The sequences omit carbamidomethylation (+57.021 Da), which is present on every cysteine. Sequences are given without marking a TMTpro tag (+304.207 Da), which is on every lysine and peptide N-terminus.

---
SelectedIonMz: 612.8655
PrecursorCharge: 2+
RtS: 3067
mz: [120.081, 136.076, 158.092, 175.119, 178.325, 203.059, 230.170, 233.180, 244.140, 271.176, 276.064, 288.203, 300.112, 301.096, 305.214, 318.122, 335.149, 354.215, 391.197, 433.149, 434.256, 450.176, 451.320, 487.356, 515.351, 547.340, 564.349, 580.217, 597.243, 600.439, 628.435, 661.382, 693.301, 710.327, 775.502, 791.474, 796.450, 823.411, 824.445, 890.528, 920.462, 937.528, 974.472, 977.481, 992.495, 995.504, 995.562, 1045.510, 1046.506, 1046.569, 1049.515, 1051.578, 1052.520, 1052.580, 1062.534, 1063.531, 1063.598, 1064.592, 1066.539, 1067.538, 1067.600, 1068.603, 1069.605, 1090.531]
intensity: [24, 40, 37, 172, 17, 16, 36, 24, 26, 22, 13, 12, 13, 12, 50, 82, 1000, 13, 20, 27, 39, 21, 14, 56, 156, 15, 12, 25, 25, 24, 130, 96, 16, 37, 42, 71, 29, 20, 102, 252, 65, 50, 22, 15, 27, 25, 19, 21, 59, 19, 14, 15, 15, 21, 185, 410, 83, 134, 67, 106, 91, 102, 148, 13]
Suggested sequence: EINYILR
Estimated confidence: very likely, 90%
Chemical formula: C50[13C]7H94N12[15N]2O15 | Calculated mass: 1223.7199 Da | Matched intensity: 16% | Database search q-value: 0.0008 | Protein match: E3 ubiquitin-protein ligase HUWE1 (HUWE1, Q7Z6Z7) | Organism: Homo sapiens
Matched peaks: 175.119 y1; 824.445 b4; 661.382 b3; 791.474 y6; 305.214 intact tag; 937.528 b5; 136.076 Y immonium; 434.256 b1; 158.092 y1-NH3; 796.450 a4; 271.176 y2-NH3; 547.340 b2; 564.349 y4; 288.203 y2

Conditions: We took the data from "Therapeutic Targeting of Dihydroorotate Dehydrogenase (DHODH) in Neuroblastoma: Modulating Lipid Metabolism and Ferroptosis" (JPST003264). The specimen is from Homo sapiens. The study tests whether the multi-kinase inhibitor Regorafenib acts through DHODH inhibition in neuroblastoma. Proteomes of SK-N-BE(2)C cells treated with Regorafenib or DMSO were compared with DHODH shRNA knockdown and LacZ control cells, three biological replicates each. All samples were multiplexed in one TMTpro 18-plex set and fractionated. Sample details: strain: SK-N-BE(2)C; material: cells; medium: DMEM with 10% fetal bovine serum; mixed conditions: Regorafenib vs DMSO vehicle, DHODH shRNA knockdown vs LacZ control; fraction: fraction 7. Digestion protease: trypsin. Acquired on Orbitrap Fusion Lumos with HCD.